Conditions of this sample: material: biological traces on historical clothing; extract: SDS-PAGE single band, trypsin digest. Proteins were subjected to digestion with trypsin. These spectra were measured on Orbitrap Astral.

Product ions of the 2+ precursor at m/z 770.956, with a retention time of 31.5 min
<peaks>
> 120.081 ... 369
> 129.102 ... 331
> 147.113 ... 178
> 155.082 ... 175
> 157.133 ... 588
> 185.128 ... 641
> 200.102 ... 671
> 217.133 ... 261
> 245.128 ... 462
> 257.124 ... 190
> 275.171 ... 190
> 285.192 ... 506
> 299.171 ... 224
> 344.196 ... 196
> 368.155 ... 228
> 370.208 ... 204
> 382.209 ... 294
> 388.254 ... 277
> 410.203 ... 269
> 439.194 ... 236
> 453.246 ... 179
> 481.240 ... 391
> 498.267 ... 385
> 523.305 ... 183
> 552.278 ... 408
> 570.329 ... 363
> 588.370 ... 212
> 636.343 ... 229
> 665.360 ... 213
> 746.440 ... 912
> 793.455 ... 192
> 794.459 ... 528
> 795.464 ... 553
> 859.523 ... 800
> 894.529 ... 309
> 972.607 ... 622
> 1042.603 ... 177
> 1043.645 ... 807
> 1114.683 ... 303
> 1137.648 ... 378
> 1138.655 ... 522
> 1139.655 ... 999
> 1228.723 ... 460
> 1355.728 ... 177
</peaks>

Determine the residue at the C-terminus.
Lysine, symbol K.

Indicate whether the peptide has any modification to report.
Negative.

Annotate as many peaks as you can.
y1 = 147.113 | y3 = 275.171 | y4 = 388.254 | y6 = 588.370 | y8 = 746.440 | y9 = 859.523 | y10 = 972.607 | y11 = 1043.645 | y12 = 1114.683 | y13 = 1228.723 | b3 = 200.102 | b6 = 498.267 | b9 = 795.464 | y1-H2O = 129.102 | b5-NH3 = 410.203 | b6-NH3 = 481.240 | b7-NH3 = 552.278 | b8-NH3 = 665.360 | internal-AI-CO = 157.133 | internal-AI = 185.128 | internal-NAA = 257.124 | internal-AIN = 299.171 | internal-AINA = 370.208

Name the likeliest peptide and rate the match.
AGAINAALLSASILGAK 99%

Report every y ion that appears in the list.
y1, y3, y4, y6, y8, y9, y10, y11, y12 and y13.

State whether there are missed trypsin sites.
Count: 0.

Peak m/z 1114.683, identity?
That's y12 at m/z 1114.683, in other words the last 12 residues (AALLSASILGAK), charge 1+.

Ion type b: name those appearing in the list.
b3, b6 and b9.